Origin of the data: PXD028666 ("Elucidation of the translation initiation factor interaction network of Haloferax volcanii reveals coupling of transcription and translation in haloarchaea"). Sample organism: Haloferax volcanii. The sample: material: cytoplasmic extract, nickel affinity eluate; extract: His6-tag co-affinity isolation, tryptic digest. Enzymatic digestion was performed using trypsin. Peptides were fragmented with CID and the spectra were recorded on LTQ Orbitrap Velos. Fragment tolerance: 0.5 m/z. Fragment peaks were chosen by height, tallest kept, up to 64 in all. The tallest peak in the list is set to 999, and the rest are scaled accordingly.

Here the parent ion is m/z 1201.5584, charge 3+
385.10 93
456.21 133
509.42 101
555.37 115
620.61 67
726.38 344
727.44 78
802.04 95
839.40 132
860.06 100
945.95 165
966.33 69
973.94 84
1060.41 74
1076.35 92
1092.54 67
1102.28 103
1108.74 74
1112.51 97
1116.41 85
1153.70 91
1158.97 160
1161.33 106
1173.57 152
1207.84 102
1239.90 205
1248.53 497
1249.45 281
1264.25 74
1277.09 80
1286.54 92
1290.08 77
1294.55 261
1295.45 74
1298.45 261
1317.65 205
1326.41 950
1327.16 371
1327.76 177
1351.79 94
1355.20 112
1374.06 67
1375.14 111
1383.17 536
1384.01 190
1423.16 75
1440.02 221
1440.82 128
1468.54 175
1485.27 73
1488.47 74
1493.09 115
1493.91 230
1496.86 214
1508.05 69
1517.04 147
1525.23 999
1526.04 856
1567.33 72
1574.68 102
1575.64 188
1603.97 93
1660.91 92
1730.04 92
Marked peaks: y(10)^2+ at 620.61, y(13)^2+ at 802.04, y(18)^2+ at 1060.41, y(21)^2+ at 1248.53, y(23)^2+ at 1326.41, y(29)^2+ at 1574.68, b(4) at 385.10, b(5) at 456.21, b(6) at 555.37, b(9) at 726.38, b(10) at 839.40, b(13) at 1108.74, b(24)-H2O^2+ at 1173.57, y(10) or y(21)-NH3^2+ at 1239.90, b(9) isotope at 727.44
Call: [-17.0265]-QASDAVGGGLLGVDLM[+15.9949]ETGDDYTVHEVNHTVEFK (highly likely)
Modifications: cyclisation to pyroglutamate on the N-terminus and oxidation on M16; Molecular formula: C155H236N40O57S; Calculated monoisotopic mass: 3601.6519 Da; Intensity explained: 27%; From protein: Lysine biosynthesis protein LysX (lysX, A0A558G954); Species: Haloferax volcanii; Order taken from the database: Q1-D4, G12-V13, D14-M16, E17-D21, Y22-V24, H25-K34